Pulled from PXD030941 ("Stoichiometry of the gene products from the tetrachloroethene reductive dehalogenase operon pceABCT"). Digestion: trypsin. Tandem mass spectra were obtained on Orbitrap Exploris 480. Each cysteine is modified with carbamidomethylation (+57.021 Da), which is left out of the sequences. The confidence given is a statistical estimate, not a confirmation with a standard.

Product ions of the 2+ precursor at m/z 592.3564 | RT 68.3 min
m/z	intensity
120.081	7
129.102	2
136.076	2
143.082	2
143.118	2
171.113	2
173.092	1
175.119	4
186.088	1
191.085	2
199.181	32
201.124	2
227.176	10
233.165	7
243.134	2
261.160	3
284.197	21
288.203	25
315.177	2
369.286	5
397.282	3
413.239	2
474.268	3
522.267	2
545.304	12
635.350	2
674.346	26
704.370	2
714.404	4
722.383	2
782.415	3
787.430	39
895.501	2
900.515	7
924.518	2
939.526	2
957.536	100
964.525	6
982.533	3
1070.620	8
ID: IIGLLEAADLR
How sure: confident, 99%
Modifications: none; Elemental formula: C53H94N14O16; Mass error: +0.9 ppm; Bonds covered: 9 of 10; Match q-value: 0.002
Peak labels: 143.082 (int(AA)); 143.118 (int(IG-28)); 171.113 (int(IG)); 175.119 (y1); 199.181 (a2); 227.176 (b2); 243.134 (int(LE)); 284.197 (b3); 288.203 (y2); 369.286 (a4); 397.282 (b4); 413.239 (int(GLLE)); 474.268 (y4); 545.304 (y5); 674.346 (y6); 787.430 (y7); 900.515 (y8); 939.526 (y9-18); 957.536 (y9); 1070.620 (y10)